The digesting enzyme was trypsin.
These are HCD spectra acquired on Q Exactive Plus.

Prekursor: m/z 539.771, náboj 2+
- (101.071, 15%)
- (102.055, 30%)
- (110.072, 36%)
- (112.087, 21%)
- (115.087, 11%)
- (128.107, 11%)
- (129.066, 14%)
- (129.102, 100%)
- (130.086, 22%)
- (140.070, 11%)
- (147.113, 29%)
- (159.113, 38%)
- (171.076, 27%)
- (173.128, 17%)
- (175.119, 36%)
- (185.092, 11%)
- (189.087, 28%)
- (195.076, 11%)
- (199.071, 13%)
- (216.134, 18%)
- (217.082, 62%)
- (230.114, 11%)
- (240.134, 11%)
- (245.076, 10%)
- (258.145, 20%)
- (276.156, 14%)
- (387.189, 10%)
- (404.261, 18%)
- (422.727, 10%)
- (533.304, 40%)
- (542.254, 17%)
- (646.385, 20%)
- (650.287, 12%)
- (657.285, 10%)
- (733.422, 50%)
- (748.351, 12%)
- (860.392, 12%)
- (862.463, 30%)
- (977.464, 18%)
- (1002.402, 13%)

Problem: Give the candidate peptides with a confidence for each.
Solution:
1. TDESIETKR [0.99]

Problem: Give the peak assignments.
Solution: y1 +R at 175.119, y3 +TK at 404.261, y4 +E at 533.304, y5 +I at 646.385, y6 +S at 733.422, y7 +E at 862.463, b2 +TD at 217.082, y7-H2O++ at 422.727, b2-H2O at 199.071, a2 at 189.087, Imm-E at 102.055, Imm-R-NH3 at 112.087

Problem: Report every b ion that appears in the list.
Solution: b2.

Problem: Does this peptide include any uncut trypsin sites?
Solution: No cut occurred after K8, so the count is 1.

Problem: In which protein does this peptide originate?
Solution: Succinate dehydrogenase assembly factor 2, mitochondrial (SDHAF2, Q9NX18), residues 59 to 67.

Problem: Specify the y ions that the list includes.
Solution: y1, y3, y4, y5, y6 and y7.